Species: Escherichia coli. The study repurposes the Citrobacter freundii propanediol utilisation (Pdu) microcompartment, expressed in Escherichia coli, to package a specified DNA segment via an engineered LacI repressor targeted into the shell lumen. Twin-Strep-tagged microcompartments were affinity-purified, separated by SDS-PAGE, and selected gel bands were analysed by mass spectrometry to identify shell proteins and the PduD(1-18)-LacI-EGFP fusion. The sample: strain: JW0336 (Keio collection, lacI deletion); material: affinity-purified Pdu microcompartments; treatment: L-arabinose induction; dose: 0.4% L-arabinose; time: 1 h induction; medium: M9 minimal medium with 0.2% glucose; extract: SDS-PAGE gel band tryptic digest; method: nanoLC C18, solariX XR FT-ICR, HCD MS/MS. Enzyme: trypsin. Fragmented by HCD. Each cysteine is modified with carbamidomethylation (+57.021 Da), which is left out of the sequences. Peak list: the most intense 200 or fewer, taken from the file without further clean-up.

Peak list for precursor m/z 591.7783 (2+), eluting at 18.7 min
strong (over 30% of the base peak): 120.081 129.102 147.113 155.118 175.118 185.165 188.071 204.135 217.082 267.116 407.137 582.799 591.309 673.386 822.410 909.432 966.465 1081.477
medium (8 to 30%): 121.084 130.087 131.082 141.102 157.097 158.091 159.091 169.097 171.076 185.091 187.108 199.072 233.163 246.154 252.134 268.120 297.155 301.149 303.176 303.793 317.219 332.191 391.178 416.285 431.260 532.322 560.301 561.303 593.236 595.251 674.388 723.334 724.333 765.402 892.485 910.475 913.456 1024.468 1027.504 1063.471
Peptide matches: no peptide assigned